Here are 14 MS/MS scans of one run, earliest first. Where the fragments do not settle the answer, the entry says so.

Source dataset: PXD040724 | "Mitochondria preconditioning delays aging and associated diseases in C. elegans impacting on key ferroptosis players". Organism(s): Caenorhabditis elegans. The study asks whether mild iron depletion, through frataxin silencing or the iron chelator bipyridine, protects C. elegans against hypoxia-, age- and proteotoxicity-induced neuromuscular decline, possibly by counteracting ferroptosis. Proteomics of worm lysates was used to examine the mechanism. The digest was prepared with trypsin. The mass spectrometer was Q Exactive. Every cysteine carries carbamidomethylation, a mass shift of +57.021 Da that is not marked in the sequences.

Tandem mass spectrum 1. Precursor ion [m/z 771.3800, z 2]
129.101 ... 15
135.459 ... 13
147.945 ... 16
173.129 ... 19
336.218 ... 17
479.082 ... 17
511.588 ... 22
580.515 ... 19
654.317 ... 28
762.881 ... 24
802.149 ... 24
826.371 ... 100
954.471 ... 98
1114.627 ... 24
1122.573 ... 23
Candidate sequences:
  SLADTVKGDTSGAYR via the M+1 peak | 60%
Assignments: y6 = 654.317, y8 = 826.371, y9 = 954.471, a2 = 173.129

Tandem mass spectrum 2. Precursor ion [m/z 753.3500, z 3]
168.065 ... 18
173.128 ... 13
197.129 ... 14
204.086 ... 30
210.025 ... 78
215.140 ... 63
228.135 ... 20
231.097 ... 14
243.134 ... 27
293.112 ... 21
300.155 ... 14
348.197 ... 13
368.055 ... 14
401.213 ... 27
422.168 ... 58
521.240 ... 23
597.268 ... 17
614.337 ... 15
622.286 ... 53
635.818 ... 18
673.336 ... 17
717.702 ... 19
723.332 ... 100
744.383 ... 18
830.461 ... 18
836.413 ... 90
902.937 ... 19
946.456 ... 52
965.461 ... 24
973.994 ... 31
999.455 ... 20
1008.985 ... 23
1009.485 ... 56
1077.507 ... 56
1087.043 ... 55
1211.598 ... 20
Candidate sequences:
  LEAPRDYTMNTELTTVCDK via the M+1 peak | 70%
  LEAPRDYTMN[Deamidated]TELTTVCDK | 30%
The extra dalton could be deamidation or an isotope peak.
Assignments, assuming the first: y3 = 422.168, y4 = 521.240, y5 = 622.286, y6 = 723.332, y7 = 836.413, y8 = 965.461, b2 = 243.134, b8 = 946.456, b9 = 1077.507, y17-17^2 = 999.455, a2 = 215.140, internal TE = 231.097

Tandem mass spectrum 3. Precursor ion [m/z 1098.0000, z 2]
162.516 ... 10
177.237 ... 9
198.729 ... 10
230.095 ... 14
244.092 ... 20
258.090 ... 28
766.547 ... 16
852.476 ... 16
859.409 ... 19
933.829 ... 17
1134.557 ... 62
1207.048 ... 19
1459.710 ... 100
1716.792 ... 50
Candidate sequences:
  YAQDPCPEVSETCQIALGR via the M+1 peak | 60%
Assignments: y10 = 1134.557, y13 = 1459.710, y15 = 1716.792, internal PC-28 = 230.095, internal QD = 244.092, internal PC = 258.090

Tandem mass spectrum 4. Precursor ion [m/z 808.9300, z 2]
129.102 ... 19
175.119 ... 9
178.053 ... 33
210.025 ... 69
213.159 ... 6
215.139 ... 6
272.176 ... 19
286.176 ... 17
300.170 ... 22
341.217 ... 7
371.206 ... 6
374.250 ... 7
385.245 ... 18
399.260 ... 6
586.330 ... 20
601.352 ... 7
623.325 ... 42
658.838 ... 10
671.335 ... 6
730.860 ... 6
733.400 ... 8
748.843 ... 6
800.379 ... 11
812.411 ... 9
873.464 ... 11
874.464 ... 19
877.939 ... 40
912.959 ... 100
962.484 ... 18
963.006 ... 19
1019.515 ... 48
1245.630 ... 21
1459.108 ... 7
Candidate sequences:
  WLAPNGMLFPDKAR via the M+1 peak | 90%
Matched intensity: 25%
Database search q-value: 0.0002
Assignments: y1 = 175.119, y3 = 374.250, y5 = 586.330, y6 = 733.400, y11 = 1245.630, y11^2 = 623.325, y12^2 = 658.838, b2 = 300.170, b3 = 371.206, a2 = 272.176

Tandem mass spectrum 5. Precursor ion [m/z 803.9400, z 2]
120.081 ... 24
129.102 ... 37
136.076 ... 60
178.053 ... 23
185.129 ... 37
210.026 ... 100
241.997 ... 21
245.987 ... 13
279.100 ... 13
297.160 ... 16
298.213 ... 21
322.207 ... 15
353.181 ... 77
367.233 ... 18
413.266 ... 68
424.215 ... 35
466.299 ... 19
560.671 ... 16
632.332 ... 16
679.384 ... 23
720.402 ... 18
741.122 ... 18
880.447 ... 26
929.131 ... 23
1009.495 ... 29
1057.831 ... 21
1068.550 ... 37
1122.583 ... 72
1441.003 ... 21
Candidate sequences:
  ALISVLETFQNDKK via the M+1 peak | 90%
Matched intensity: 33%
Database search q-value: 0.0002
Assignments: y5 = 632.332, y7 = 880.447, y8 = 1009.495, y9 = 1122.583, b2 = 185.129, b3 = 298.213, y1-18 = 129.102, b4-18 = 367.233, b5-18 = 466.299, F immonium = 120.081

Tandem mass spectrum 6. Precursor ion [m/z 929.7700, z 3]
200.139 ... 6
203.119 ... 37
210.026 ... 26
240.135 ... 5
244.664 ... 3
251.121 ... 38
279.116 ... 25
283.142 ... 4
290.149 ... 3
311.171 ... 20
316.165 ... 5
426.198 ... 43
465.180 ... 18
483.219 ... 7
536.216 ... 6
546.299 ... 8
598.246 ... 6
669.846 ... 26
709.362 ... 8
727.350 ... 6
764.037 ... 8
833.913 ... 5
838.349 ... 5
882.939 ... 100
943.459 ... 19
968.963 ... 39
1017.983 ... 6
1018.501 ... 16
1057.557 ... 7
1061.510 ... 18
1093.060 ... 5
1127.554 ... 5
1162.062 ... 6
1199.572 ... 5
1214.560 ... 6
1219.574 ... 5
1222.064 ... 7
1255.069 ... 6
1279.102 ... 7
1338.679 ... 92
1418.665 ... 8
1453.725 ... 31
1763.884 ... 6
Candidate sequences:
  FMADAESVGDPN[Deamidated]VDPNALSFYNKER | 75%
  FMADAESVGDPNVDPNALSFYNKER via the M+1 peak | 15%
The extra dalton could be deamidation or an isotope peak.
Assignments, assuming the first: y4 = 546.299, y5 = 709.362, y7 = 943.459, y11 = 1338.679, y11^2 = 669.846, y12 = 1453.725, y12^2 = 727.350, y15^2 = 882.939, y17^2 = 968.963, y18^2 = 1018.501, y21^2 = 1162.062, y22^2 = 1219.574, y23^2 = 1255.069, b2 = 279.116, b4 = 465.180, b5 = 536.216, a2 = 251.121, internal PNA = 283.142, internal VDPN = 426.198

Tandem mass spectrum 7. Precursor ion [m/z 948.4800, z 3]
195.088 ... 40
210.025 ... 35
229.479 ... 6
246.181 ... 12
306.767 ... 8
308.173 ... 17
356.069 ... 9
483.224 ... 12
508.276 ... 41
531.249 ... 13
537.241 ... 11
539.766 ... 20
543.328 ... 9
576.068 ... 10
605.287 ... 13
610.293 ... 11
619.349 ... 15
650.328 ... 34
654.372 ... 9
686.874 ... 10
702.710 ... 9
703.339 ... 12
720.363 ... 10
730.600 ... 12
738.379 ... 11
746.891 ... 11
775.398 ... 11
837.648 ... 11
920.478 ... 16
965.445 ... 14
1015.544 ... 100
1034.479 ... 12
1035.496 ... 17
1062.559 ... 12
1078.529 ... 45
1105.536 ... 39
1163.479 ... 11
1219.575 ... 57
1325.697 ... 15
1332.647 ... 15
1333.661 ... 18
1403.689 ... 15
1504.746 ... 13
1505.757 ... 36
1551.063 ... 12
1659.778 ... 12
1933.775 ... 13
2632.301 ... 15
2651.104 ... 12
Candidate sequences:
  GHLDNISNNLFLTAINADNGEMNKVK via the M+1 peak | 99%
Matched intensity: 51%
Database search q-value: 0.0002
Assignments: y2 = 246.181, y5 = 619.349, y9 = 1034.479, y10 = 1105.536, y11 = 1219.575, y11^2 = 610.293, y12 = 1332.647, y13 = 1403.689, y14 = 1504.746, b2 = 195.088, b3 = 308.173, b5 = 537.241, b6 = 650.328, b9 = 965.445, b9^2 = 483.224, b10 = 1078.529, b10^2 = 539.766, b13^2 = 720.363, b10-17^2 = 531.249, b14-18^2 = 746.891, y12 isotope = 1333.661, y14 isotope = 1505.757

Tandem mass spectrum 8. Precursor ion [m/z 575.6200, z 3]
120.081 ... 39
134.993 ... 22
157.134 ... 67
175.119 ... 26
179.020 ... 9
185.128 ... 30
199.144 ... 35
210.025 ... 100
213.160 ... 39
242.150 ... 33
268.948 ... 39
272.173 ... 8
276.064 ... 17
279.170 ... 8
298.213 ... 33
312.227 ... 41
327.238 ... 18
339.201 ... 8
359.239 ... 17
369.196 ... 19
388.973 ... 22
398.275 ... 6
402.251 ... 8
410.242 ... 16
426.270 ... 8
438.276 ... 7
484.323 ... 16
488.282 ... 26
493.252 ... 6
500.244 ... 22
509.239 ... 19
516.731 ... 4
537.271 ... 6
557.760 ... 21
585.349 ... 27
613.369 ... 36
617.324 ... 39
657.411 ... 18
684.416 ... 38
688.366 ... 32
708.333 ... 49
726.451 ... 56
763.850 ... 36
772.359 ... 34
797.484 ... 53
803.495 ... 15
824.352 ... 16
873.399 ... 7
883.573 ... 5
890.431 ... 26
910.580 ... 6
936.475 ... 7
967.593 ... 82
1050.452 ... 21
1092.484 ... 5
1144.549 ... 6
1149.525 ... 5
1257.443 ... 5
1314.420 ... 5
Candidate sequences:
  VGAFSIVCDSAEEAIR via the M+1 peak | 99%
Matched intensity: 17%
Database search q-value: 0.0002
Assignments: y1 = 175.119, y3 = 359.239, y4 = 488.282, y5 = 617.324, y6 = 688.366, y8 = 890.431, y9 = 1050.452, y10 = 1149.525, y8-17 = 873.399, y9-18^2 = 516.731, F immonium = 120.081

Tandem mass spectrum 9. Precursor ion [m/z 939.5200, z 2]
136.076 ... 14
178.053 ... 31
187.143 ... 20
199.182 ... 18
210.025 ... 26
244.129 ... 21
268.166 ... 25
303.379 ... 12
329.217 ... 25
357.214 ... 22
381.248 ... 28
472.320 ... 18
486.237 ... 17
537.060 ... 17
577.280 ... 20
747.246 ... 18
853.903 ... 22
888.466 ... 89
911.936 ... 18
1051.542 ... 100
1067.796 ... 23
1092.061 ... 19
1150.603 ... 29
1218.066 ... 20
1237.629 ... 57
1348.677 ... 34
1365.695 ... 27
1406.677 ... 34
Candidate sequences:
  LLATLQSVYPTLTAEEK via the M+1 peak | 90%
Matched intensity: 52%
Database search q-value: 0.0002
Assignments: y5 = 577.280, y8 = 888.466, y9 = 1051.542, y10 = 1150.603, y11 = 1237.629, y12 = 1365.695, y12-17 = 1348.677, b4-18 = 381.248, a2 = 199.182, Y immonium = 136.076

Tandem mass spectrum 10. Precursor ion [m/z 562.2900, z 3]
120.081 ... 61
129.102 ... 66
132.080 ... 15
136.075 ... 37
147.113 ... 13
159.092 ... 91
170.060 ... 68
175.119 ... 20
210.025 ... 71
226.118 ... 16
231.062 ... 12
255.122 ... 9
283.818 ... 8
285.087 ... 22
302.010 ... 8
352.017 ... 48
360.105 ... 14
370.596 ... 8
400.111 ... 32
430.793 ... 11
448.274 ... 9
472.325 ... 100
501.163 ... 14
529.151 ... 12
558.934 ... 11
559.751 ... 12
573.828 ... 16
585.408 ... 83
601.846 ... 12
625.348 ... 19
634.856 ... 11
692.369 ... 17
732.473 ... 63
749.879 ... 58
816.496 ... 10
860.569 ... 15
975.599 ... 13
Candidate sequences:
  WDDEYDKFIALLR via the M+1 peak | 99%
Matched intensity: 49%
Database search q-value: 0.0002
Assignments: y1 = 175.119, y4 = 472.325, y5 = 585.408, y6 = 732.473, y7 = 860.569, y7^2 = 430.793, y8 = 975.599, y10-18^2 = 625.348, internal DD = 231.062, internal DDE = 360.105, F immonium = 120.081, Y immonium = 136.075, W immonium = 159.092

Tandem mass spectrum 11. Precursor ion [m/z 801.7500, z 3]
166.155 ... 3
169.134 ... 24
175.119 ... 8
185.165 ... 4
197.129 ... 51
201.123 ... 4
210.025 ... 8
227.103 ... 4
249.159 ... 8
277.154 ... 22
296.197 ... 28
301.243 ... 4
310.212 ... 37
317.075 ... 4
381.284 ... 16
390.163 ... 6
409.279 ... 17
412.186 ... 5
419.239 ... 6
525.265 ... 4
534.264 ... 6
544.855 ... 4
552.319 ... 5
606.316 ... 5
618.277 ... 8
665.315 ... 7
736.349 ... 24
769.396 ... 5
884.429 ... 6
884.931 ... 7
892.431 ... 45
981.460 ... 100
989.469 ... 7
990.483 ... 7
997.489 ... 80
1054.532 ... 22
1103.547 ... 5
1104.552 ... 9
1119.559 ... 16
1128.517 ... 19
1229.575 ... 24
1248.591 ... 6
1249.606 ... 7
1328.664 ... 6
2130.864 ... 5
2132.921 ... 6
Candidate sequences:
  VPVLPEYLDKENIGVAMDMLR via the M+1 peak | 99%
Matched intensity: 62%
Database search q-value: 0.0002
Assignments: y1 = 175.119, y3 = 419.239, y4 = 534.264, y5 = 665.315, y6 = 736.349, y8 = 892.431, y10 = 1119.559, y11 = 1248.591, y15^2 = 884.429, y17^2 = 997.489, y19^2 = 1103.547, b2 = 197.129, b3 = 296.197, b4 = 409.279, a2 = 169.134, a4 = 381.284, internal PE = 227.103, internal YL-28 = 249.159, internal YL = 277.154, internal PVL = 310.212, internal PEY = 390.163, internal PEYLD = 618.277, y15^2 isotope = 884.931

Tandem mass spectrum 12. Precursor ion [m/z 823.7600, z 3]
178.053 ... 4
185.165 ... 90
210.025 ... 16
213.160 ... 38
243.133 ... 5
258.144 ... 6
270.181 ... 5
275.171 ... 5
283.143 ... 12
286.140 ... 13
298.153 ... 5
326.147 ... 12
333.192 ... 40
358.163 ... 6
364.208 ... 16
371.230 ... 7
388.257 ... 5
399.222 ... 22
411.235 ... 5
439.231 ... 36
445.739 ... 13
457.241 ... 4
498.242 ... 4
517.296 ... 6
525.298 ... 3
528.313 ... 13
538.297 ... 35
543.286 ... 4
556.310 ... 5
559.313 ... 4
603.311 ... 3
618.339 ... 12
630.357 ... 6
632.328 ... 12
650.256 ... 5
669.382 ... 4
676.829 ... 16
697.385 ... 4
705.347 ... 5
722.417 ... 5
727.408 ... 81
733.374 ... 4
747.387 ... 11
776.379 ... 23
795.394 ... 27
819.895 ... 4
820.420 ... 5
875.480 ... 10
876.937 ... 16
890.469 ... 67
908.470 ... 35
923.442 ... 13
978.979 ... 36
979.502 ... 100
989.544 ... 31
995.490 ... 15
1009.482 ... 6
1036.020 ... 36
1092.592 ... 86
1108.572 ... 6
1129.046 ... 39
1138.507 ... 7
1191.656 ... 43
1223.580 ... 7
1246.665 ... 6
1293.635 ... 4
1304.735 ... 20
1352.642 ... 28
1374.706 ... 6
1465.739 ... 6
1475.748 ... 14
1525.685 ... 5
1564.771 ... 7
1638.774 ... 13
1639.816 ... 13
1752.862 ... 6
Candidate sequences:
  IVGEIGFNYTEEQLKEWVWK via the M+1 peak | 99%
Matched intensity: 27%
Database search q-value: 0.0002
Assignments: y2 = 333.192, y4 = 618.339, y5 = 747.387, y6 = 875.480, y10 = 1374.706, y11 = 1475.748, y13 = 1752.862, y13^2 = 876.937, y15^2 = 978.979, b2 = 213.160, b3 = 270.181, b4 = 399.222, b11 = 1223.580, b12 = 1352.642, a2 = 185.165, a4 = 371.230, internal VGE = 286.140

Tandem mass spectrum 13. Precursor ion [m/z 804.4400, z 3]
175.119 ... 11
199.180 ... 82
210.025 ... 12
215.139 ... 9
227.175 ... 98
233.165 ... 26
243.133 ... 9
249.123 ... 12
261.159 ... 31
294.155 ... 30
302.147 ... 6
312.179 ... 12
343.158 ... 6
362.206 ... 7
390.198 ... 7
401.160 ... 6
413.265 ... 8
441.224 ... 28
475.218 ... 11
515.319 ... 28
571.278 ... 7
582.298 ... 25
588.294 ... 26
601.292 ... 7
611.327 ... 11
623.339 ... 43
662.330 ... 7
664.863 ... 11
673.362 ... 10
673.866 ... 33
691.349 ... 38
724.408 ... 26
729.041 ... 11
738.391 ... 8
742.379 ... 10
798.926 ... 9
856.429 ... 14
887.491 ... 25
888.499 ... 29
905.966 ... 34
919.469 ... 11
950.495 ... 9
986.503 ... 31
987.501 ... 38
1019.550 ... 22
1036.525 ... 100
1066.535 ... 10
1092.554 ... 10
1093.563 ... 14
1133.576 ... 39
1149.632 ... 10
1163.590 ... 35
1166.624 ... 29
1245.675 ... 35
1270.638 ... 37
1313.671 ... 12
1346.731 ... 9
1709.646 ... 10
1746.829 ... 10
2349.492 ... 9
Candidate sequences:
  LILPYVDLNVHFFDLGIEHR via the M+1 peak | 99%
Matched intensity: 38%
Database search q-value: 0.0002
Assignments: y1 = 175.119, y2 = 312.179, y3 = 441.224, y5 = 611.327, y6 = 724.408, y8 = 986.503, y9 = 1133.576, y10 = 1270.638, y12^2 = 742.379, y13^2 = 798.926, y14^2 = 856.429, y15^2 = 905.966, y16^2 = 987.501, y18^2 = 1092.554, b2 = 227.175, a2 = 199.180, internal PYVD = 475.218

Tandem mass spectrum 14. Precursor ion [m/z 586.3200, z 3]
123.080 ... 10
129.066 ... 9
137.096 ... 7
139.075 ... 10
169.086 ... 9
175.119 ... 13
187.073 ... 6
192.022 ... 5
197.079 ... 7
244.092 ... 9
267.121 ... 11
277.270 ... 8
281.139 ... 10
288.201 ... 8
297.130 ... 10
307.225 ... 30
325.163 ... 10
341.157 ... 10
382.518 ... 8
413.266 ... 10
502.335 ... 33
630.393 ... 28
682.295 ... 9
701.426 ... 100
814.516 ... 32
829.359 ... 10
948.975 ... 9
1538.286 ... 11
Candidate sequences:
  GADDEVLELIAQTLLR via the M+1 peak | 99%
Matched intensity: 59%
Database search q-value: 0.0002
Assignments: y1 = 175.119, y2 = 288.201, y4 = 502.335, y5 = 630.393, y6 = 701.426, y7 = 814.516, b2 = 129.066, b3 = 244.092, b8 = 829.359, b7-18 = 682.295, internal AD = 187.073